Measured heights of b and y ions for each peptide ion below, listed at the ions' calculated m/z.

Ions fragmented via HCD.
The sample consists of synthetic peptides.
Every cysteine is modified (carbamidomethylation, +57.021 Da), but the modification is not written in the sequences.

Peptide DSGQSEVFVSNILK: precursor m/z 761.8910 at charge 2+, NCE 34
```
1135.636   519 y10
1048.604   270 y9
949.426   10 b9
919.561   529 y8
850.358   30 b8
820.493   979 y7
703.289   80 b7
673.424   490 y6
604.221   110 b6
574.356   939 y5
487.324   290 y4
475.178   210 b5
388.146   390 b4
373.281   230 y3
260.197   589 y2
260.088   90 b3
203.066   999 b2
147.113   400 y1
```

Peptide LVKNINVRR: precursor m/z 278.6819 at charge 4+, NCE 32
```
771.458   50 y6
657.415   60 y5
544.331   160 y4
455.298   40 b4
450.280   629 y7(2+)
430.288   50 y3
386.233   999 y6(2+)
331.220   40 y2
329.211   320 y5(2+)
313.203   10 b8(3+)
272.669   210 y4(2+)
215.648   60 y3(2+)
175.119   919 y1
166.114   20 y2(2+)
```

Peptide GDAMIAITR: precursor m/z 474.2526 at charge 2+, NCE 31
```
775.449   130 y7
704.412   320 y6
573.372   999 y5
488.217   10 b5
460.288   999 y4
389.251   170 y3
375.133   90 b4
352.710   10 y6(2+)
287.190   20 y5(2+)
276.167   90 y2
244.093   519 b3
175.119   90 y1
173.056   100 b2
```